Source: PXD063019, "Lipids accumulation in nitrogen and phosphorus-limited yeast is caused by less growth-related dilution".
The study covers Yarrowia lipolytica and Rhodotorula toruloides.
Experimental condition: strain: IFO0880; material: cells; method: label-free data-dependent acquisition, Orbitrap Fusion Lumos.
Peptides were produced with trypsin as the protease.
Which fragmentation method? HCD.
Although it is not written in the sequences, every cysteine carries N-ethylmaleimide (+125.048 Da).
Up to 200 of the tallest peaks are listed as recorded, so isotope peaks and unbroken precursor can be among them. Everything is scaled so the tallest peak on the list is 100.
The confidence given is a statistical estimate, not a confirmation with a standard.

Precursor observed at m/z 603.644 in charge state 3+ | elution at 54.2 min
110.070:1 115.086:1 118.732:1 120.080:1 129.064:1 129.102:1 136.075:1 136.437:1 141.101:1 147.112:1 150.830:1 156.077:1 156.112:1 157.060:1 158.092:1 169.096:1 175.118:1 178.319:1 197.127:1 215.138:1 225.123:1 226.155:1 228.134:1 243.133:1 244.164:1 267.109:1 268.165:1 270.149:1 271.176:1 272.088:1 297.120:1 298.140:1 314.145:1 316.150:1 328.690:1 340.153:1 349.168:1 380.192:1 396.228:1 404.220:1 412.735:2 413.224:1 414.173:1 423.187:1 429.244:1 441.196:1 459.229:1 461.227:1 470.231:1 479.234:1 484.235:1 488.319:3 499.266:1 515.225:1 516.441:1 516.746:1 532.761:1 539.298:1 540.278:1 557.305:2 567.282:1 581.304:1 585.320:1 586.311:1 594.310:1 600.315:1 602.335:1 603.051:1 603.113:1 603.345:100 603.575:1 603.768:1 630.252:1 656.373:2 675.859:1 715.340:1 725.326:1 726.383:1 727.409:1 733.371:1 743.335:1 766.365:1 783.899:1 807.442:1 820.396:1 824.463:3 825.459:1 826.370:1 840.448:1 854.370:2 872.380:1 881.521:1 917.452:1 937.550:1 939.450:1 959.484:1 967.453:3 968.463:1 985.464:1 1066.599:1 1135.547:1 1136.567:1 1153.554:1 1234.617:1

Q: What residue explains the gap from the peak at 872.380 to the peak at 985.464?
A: The gap is 113.084, which matches leucine or isoleucine (L/I), residue mass 113.084.

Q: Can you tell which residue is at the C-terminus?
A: K, lysine.

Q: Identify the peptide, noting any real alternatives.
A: ELDTFHEIPAVQGQPK (very high)

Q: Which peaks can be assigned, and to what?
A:
110.070 Imm-H
120.080 Imm-F
129.102 y1-H2O
141.101 int(PA-CO)
147.112 y1
169.096 int(PA)
215.138 a2
225.123 b2-H2O
226.155 y2-H2O
228.134 int(VQ)
243.133 b2
244.164 y2
267.109 int(HE)
268.165 int(PAV)
314.145 int(QGQ)
328.690 y6++
340.153 b3-H2O
380.192 int(HEI)
404.220 y8-NH3++
412.735 y8++
429.244 y4
441.196 b4-H2O
484.235 b8-H2O++
515.225 int(TFHE)
532.761 b9-H2O++
540.278 y5-NH3
557.305 y5
581.304 int(PAVQGQ)
656.373 y6
675.859 y12++
715.340 a6
725.326 b6-H2O
726.383 y13++
727.409 y7
743.335 b6
783.899 y14++
807.442 y8-NH3
824.463 y8
840.448 y15++
854.370 b7-H2O
872.380 b7
937.550 y9
967.453 b8-H2O
968.463 b8-H2O M+1
985.464 b8
1066.599 y10
1135.547 b10-H2O
1153.554 b10
1234.617 b11-H2O

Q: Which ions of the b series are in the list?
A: b2, b6, b7, b8 and b10.

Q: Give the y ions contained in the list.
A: y1, y2, y4, y5, y6, y7, y8, y9, y10, y12, y13, y14 and y15.

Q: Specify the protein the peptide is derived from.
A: mRNA-capping enzyme subunit beta (FGENESH: predicted gene_15.21, A0A0K3CMJ2, Rhodotorula toruloides), residues 330 to 345.